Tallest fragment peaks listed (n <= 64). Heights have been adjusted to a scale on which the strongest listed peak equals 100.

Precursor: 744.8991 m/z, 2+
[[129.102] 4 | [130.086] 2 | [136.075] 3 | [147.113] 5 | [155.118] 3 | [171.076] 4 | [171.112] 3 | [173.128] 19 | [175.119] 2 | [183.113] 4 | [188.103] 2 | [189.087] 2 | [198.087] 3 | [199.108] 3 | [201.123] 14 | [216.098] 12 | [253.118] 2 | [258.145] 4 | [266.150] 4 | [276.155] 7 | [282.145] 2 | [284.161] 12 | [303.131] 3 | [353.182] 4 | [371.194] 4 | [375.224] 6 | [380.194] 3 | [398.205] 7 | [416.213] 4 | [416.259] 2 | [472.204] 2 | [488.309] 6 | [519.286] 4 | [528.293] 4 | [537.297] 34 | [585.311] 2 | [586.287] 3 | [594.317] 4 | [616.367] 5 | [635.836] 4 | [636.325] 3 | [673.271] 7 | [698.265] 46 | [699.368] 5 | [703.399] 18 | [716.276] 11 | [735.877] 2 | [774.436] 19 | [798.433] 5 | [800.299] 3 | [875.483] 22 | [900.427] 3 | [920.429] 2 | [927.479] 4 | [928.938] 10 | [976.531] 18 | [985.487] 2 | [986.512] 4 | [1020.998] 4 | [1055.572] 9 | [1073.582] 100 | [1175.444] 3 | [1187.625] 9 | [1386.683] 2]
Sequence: LSTNPTTASQLVEK
Reliability: 99%
Mods: none
Elemental formula: C63H109N17O24
Calculated mass: 1487.7831 Da
Matched intensity: 73%
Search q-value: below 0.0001
Organism: Pisum sativum
Order taken from the database: L1-S2
Marked peaks:
[[129.102] 4 y1-18 | [130.086] 2 y1-17 | [136.075] 3 ? | [147.113] 5 y1 | [155.118] 3 ? | [171.076] 4 internal ST-18 | [171.112] 3 internal PT-28 | [173.128] 19 a2 | [175.119] 2 ? | [183.113] 4 b2-18 | [188.103] 2 internal TN-28 | [189.087] 2 internal ST | [198.087] 3 internal TN-18 | [199.108] 3 internal PT | [201.123] 14 b2 | [216.098] 12 internal TN | [253.118] 2 ? | [258.145] 4 y2-18 | [266.150] 4 ? | [276.155] 7 y2 | [282.145] 2 ? | [284.161] 12 b3-18 | [303.131] 3 internal STN | [353.182] 4 ? | [371.194] 4 internal PTTA | [375.224] 6 y3 | [380.194] 3 ? | [398.205] 7 b4-18 | [416.213] 4 b4 | [416.259] 2 ? | [472.204] 2 ? | [488.309] 6 y4 | [519.286] 4 ? | [528.293] 4 y10-18^2 | [537.297] 34 y10^2 | [585.311] 2 y11-18^2 | [586.287] 3 internal PTTASQ | [594.317] 4 y11^2 | [616.367] 5 y5 | [635.836] 4 y12-18^2 | [636.325] 3 y12-17^2 | [673.271] 7 ? | [698.265] 46 ? | [699.368] 5 ? | [703.399] 18 y6 | [716.276] 11 ? | [735.877] 2 ? | [774.436] 19 y7 | [798.433] 5 ? | [800.299] 3 ? | [875.483] 22 y8 | [900.427] 3 ? | [920.429] 2 ? | [927.479] 4 ? | [928.938] 10 ? | [976.531] 18 y9 | [985.487] 2 ? | [986.512] 4 ? | [1020.998] 4 ? | [1055.572] 9 y10-18 | [1073.582] 100 y10 | [1175.444] 3 ? | [1187.625] 9 y11 | [1386.683] 2 ?]

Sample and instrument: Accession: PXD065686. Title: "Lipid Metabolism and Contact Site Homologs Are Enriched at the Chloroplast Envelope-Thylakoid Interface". The sample was sourced from Lathyrus oleraceus. Experimental condition: material: chloroplast membrane fraction; extract: sucrose gradient membrane fraction, in-gel tryptic digest. Digest: trypsin. The data come from Orbitrap Eclipse.